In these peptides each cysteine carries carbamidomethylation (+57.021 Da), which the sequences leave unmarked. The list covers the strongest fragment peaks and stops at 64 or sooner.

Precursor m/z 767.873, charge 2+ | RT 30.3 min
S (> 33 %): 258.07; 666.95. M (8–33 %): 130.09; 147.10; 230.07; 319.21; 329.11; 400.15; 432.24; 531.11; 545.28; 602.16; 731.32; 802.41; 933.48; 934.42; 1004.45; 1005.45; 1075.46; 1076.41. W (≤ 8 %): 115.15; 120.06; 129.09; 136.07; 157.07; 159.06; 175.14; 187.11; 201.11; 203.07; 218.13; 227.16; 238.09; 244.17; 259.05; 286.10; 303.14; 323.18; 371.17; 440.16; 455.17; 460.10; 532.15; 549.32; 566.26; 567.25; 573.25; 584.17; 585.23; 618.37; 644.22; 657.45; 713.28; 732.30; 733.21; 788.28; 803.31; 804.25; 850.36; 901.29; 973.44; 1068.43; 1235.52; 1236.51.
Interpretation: SDPCAAMAWIITAK 99%
Elemental formula: C67H107N17O20S2
Calculated monoisotopic mass: 1533.7320 Da
Neutral mass: 1533.731 Da
Order taken from the database: S1-D2
Identified fragments: 129.09 y1-H2O; 130.09 y1-NH3; 147.10 y1; 159.06 immonium W; 175.14 a2; 201.11 y2-NH3; 203.07 b2; 218.13 y2; 319.21 y3; 432.24 y4; 460.10 b4; 531.11 b5; 532.15 b5 isotope; 545.28 y5; 584.17 b6-H2O; 602.16 b6; 618.37 y11 2+; 666.95 y12 2+; 713.28 y6-H2O; 731.32 y6; 732.30 y6 isotope; 733.21 b7; 802.41 y7; 803.31 y7 isotope; 804.25 b8; 933.48 y8; 934.42 y8 isotope; 1004.45 y9; 1005.45 y9 isotope; 1075.46 y10; 1076.41 y10 isotope; 1235.52 y11; 1236.51 y11 isotope

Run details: Species listed for the study: Drosophila melanogaster and Homo sapiens. Conditions of this sample: strain: S2. The protease used was trypsin. Mass spectrometer used: Orbitrap Fusion. Fragment masses are of low resolution, good to about 0.5 m/z.